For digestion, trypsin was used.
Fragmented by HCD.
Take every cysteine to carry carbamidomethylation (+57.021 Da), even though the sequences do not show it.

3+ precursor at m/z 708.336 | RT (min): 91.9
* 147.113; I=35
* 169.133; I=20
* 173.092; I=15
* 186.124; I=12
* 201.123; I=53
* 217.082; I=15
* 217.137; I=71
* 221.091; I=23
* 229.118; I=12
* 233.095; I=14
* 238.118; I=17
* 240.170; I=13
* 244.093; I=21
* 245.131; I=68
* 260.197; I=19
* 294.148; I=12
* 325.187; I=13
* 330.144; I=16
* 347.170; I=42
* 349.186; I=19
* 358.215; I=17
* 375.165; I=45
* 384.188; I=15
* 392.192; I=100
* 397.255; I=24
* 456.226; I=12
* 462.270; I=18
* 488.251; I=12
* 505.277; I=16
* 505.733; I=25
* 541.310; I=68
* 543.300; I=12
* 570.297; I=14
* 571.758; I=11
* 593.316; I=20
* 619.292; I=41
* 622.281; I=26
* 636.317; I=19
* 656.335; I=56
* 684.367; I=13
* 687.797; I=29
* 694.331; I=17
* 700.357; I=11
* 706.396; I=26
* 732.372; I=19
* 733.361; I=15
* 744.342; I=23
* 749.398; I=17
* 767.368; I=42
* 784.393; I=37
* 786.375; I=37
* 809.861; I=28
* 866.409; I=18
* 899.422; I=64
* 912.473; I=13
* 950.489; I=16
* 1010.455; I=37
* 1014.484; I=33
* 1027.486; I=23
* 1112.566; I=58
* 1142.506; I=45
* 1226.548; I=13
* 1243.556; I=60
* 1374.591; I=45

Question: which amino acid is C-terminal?
Lysine (K).

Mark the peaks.
147.113 y1, 260.197 y2, 397.255 y3, 541.310 y5, 656.335 y6, 784.393 y7, 899.422 y8, 1027.486 y9, 1142.506 y10, 571.758 y10²⁺, 1243.556 y11, 622.281 y11²⁺, 1374.591 y12, 687.797 y12²⁺, 744.342 y13²⁺, 809.861 y14²⁺, 866.409 y15²⁺, 392.192 b3, 505.277 b4, 636.317 b5, 749.398 b6, 767.368 y7-NH3, 384.188 y7-NH3²⁺, 1010.455 y9-NH3, 505.733 y9-NH3²⁺, 375.165 b3-NH3, 488.251 b4-NH3, 619.292 b5-NH3, 732.372 b6-NH3, 186.124 internal GK, 217.082 internal TD, 217.137 internal IM-CO, 233.095 internal MT, 244.093 internal DQ, 245.131 internal IM, 358.215 internal IMI

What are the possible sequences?
(carb)-YGKIMIMTDQDQDGSHIK (99%)

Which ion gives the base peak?
Peak at m/z 392.192, assigned b3: the first 3 residues (YGK), charge 1+.

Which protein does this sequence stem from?
DNA topoisomerase 2-alpha (TOP2A, P11388), residues 533 to 550 (shared; other genes: 1).

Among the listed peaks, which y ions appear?
y1, y2, y3, y5, y6, y7, y8, y9, y10, y11, y12, y13, y14 and y15.